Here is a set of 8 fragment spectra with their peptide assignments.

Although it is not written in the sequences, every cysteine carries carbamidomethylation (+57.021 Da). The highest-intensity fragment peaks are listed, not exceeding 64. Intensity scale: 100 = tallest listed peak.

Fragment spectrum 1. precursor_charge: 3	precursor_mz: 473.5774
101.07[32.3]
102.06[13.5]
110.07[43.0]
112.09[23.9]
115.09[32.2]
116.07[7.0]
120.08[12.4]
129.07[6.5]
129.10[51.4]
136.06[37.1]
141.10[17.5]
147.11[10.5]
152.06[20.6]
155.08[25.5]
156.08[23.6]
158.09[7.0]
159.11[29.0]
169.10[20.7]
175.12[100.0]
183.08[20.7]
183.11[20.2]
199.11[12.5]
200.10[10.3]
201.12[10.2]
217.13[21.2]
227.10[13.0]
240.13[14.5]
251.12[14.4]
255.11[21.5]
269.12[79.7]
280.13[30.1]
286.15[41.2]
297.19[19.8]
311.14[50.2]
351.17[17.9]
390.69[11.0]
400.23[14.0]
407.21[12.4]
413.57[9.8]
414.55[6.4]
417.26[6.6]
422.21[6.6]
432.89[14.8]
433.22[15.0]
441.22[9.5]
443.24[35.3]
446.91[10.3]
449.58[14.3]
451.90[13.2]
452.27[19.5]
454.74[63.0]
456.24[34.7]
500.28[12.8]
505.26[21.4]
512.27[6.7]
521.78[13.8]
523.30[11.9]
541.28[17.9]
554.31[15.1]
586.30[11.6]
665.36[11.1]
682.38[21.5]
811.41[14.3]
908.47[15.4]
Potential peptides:
1. (pyro)-QAQVTPEQHNRK [0.99]
PTMs: cyclisation to pyroglutamate on the N-terminus
Explained intensity: 33%
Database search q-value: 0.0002
Protein's organism: Neurospora crassa
Order taken from the database: Q1-A2, N10-R11
Peak annotations:
- immonium Q, 101.07
- immonium E, 102.06
- immonium H, 110.07
- immonium R-NH3, 112.09
- y1-H2O+, 129.10
- y1+, 147.11
- a2+, 155.08
- b2+, 183.08
- b3+, 311.14
- y3-NH3+, 400.23
- y3+, 417.26
- y7++, 454.74
- y8++, 505.26
- y4+, 554.31
- y5-NH3+, 665.36
- y5+, 682.38
- y6+, 811.41
- y7+, 908.47

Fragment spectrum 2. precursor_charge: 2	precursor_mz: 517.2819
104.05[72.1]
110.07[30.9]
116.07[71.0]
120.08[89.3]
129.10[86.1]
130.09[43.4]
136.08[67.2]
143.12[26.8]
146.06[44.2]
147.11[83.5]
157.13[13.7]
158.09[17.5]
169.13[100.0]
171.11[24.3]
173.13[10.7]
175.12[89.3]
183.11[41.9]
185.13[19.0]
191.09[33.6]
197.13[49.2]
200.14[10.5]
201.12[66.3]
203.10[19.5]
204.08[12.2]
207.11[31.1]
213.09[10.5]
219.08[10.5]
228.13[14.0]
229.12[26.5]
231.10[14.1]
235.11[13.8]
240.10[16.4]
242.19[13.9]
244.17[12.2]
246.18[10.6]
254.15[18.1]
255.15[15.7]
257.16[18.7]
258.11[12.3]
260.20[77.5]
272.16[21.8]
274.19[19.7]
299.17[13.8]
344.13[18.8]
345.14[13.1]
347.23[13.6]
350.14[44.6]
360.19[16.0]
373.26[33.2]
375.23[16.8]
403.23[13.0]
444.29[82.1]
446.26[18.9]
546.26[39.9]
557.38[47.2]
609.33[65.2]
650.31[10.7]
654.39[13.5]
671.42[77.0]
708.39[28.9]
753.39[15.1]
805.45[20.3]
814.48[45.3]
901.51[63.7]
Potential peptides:
1. LDPVYADLK [0.99]
PTMs: none
Explained intensity: 33%
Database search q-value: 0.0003
Protein's organism: Neurospora crassa
Order taken from the database: L1-D2
Peak annotations:
- y1-H2O+, 129.10
- y1-NH3+, 130.09
- immonium Y, 136.08
- y1+, 147.11
- a2+, 201.12
- b2+, 229.12
- y2-H2O+, 242.19
- y2+, 260.20
- int YAD, 350.14
- int PVY, 360.19
- y3+, 375.23
- y7++, 403.23
- y4+, 446.26
- int PVYAD, 546.26
- y5+, 609.33
- y6+, 708.39
- y7+, 805.45

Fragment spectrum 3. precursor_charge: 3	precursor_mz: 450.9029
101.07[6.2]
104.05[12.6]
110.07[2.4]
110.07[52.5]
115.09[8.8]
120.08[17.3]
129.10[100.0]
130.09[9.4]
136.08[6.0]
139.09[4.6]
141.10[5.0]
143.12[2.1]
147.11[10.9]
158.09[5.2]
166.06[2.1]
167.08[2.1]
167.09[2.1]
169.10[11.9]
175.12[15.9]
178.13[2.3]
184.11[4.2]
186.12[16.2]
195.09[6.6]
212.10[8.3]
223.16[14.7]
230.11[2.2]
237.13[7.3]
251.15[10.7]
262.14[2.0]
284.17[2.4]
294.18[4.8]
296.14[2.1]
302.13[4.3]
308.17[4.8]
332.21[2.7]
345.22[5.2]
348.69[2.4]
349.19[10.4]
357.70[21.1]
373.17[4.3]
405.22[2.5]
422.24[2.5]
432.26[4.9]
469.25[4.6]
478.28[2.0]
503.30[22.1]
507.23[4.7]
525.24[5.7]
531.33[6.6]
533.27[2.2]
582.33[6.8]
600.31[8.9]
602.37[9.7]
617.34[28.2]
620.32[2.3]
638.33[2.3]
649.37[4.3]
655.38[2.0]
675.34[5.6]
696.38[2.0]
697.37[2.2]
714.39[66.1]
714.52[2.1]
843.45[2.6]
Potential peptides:
1. TGHTQLMLQGHK [0.99]
PTMs: none
Explained intensity: 36%
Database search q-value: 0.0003
Protein's organism: Neurospora crassa
Order taken from the database: T1-H3, T4-Q5, Q9-G10
Peak annotations:
- immonium Q, 101.07
- immonium M, 104.05
- immonium H, 110.07
- y1-H2O+, 129.10
- y1-NH3+, 130.09
- y1+, 147.11
- y2+, 284.17
- b3+, 296.14
- y7-NH3++, 405.22
- y4+, 469.25
- b5-H2O+, 507.23
- b5+, 525.24
- y5+, 582.33
- b6-H2O+, 620.32
- b6+, 638.33

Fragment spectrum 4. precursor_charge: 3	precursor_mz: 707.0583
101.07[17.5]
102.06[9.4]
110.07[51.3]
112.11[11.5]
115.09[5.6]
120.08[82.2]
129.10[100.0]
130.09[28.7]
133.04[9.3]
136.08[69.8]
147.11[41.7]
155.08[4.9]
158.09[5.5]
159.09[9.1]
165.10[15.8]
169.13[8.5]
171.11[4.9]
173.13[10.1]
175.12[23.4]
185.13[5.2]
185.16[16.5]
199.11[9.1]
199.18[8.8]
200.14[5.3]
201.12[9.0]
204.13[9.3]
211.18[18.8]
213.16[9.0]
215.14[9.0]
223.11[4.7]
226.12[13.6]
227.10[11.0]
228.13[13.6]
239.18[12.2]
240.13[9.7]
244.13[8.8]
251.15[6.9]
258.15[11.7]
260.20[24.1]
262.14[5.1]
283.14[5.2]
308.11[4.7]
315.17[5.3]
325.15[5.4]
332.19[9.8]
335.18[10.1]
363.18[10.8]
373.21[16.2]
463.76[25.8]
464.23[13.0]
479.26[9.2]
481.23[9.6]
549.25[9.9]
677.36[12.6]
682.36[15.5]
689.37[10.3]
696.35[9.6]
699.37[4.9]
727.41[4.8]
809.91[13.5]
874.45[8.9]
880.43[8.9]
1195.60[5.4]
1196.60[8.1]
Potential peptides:
1. KDANAAFYGRPVTVQQILK [0.90]
PTMs: none
Explained intensity: 44%
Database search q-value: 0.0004
Protein's organism: Neurospora crassa
Order taken from the database: K1-D2, N4-T13, V14-Q15, Q16-I17
Peak annotations:
- immonium Q, 101.07
- immonium F, 120.08
- y1-H2O+, 129.10
- y1-NH3+, 130.09
- immonium Y, 136.08
- y1+, 147.11
- b2-H2O+, 226.12
- b2-NH3+, 227.10
- b2+, 244.13
- y2+, 260.20
- b3+, 315.17
- b13++, 696.35
- b15++, 809.91

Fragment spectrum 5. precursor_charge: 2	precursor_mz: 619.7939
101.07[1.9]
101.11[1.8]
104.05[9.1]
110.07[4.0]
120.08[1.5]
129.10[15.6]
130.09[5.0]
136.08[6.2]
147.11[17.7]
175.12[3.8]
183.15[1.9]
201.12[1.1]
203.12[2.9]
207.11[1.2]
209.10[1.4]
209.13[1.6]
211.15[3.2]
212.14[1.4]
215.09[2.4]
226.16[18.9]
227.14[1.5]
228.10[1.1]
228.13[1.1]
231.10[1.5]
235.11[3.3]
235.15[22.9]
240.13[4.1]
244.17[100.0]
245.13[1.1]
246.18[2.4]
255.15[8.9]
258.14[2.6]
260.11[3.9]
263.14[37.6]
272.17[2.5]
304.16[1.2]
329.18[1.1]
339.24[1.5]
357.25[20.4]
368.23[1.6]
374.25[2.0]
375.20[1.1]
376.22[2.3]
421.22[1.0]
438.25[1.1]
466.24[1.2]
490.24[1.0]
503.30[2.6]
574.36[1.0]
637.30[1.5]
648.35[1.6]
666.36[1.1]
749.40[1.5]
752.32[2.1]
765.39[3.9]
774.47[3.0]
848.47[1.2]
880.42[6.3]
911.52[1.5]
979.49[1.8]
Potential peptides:
1. GAMVDFDEARK [0.99]
PTMs: none
Explained intensity: 20%
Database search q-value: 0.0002
Protein's organism: Neurospora crassa
Order taken from the database: G1-M3, F6-D7, A9-R10
Peak annotations:
- a2+, 101.07
- immonium K, 101.11
- immonium M, 104.05
- immonium F, 120.08
- y1-H2O+, 129.10
- y1-NH3+, 130.09
- y1+, 147.11
- b3+, 260.11
- y3+, 374.25
- y4+, 503.30
- y6+, 765.39
- y7+, 880.42
- y8+, 979.49

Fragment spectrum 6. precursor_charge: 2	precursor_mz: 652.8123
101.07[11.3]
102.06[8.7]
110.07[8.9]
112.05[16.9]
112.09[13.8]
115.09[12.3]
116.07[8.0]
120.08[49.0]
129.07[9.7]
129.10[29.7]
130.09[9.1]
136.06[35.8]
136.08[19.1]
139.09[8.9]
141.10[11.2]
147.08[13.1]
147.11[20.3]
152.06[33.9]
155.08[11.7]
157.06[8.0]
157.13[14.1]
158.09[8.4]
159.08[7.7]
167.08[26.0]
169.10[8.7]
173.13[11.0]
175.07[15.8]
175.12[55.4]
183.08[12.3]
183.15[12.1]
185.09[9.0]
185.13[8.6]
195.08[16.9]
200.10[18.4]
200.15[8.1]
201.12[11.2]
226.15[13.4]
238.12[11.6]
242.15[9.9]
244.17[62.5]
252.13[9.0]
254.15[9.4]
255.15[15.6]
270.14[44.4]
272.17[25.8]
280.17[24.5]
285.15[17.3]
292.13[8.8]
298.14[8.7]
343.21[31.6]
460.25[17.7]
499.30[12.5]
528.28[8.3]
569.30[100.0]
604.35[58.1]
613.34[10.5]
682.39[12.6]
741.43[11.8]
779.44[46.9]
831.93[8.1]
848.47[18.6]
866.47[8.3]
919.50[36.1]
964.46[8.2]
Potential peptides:
1. SSLAS(ph)PLPEAPR [0.90]
PTMs: phosphorylation on S5
Explained intensity: 39%
Protein's organism: Neurospora crassa
Order taken from the database: L3-S5, P8-E9
Peak annotations:
- immonium E, 102.06
- immonium R-NH3, 112.09
- a2+, 147.08
- b2-H2O+, 157.06
- y1-NH3+, 158.09
- b2+, 175.07
- y1+, 175.12
- y2-NH3+, 255.15
- b3-H2O+, 270.14
- y2+, 272.17
- int PEA, 298.14
- y3+, 343.21
- y9-H3PO4++, 460.25
- y5+, 569.30
- y6+, 682.39
- y7+, 779.44
- y8-H3PO4+, 848.47
- y9-H3PO4+, 919.50

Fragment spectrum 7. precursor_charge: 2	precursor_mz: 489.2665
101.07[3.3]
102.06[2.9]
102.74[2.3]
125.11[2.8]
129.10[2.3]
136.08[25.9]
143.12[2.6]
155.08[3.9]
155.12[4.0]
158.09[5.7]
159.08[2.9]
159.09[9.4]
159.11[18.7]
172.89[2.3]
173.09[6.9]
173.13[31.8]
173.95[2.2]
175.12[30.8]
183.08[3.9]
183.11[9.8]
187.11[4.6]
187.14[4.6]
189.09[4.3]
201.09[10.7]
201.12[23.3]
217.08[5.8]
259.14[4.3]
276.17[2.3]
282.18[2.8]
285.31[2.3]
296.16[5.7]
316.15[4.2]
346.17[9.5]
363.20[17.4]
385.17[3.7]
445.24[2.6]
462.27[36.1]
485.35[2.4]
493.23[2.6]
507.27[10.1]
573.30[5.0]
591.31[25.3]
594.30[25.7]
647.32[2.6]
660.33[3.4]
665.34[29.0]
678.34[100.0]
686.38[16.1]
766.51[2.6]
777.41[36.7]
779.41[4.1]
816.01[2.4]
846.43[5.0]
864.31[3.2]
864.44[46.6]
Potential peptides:
1. LSVSEVSTR [0.99]
PTMs: none
Explained intensity: 69%
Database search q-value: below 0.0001
Protein's organism: Neurospora crassa
Order taken from the database: none
Peak annotations:
- immonium E, 102.06
- y1-NH3+, 158.09
- int SV-CO, 159.11
- a2+, 173.13
- y1+, 175.12
- b2-H2O+, 183.11
- int SV, 187.11
- int ST, 189.09
- b2+, 201.12
- int SE, 217.08
- y2-NH3+, 259.14
- y2+, 276.17
- b3-H2O+, 282.18
- y5++, 296.16
- int VSE, 316.15
- y3-NH3+, 346.17
- y3+, 363.20
- y4-NH3+, 445.24
- y4+, 462.27
- y5-H2O+, 573.30
- y5+, 591.31
- y6-H2O+, 660.33
- y6+, 678.34
- y7+, 777.41
- y8-H2O+, 846.43
- y8+, 864.44

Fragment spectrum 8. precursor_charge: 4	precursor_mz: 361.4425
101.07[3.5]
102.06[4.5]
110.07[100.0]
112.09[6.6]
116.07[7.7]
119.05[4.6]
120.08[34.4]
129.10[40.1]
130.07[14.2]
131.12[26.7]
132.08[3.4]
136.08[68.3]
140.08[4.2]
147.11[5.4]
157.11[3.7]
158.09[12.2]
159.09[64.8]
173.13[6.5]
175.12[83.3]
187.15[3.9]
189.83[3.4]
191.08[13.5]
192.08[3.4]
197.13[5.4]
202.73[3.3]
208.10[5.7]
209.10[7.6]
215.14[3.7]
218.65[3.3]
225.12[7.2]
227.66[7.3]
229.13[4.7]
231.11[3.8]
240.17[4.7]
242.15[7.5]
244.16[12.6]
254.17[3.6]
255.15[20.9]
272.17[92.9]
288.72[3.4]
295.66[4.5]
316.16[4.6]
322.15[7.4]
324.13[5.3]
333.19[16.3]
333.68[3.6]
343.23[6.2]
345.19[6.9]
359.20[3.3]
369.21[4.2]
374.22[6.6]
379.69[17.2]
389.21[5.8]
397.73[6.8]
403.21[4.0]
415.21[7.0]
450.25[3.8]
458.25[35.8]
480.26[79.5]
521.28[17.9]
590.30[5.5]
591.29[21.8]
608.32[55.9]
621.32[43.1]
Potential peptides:
1. KKELDAHYWPR [0.99]
PTMs: none
Explained intensity: 58%
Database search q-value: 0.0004
Protein's organism: Neurospora crassa
Order taken from the database: E3-D5
Peak annotations:
- immonium E, 102.06
- immonium H, 110.07
- immonium R-NH3, 112.09
- b2++, 129.10
- immonium Y, 136.08
- y1-H2O+, 157.11
- y1-NH3+, 158.09
- immonium W, 159.09
- y1+, 175.12
- int AH, 209.10
- b2-NH3+, 240.17
- y2-NH3+, 255.15
- y2+, 272.17
- int DAH, 324.13
- b3-NH3+, 369.21
- y5++, 379.69
- b7-NH3++, 403.21
- y6++, 415.21
- y3+, 458.25
- y4+, 621.32

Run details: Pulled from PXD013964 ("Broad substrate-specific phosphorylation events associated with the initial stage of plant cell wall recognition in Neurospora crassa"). In terms of species, the sample is from Neurospora crassa. Digested with trypsin. Acquired on Q Exactive.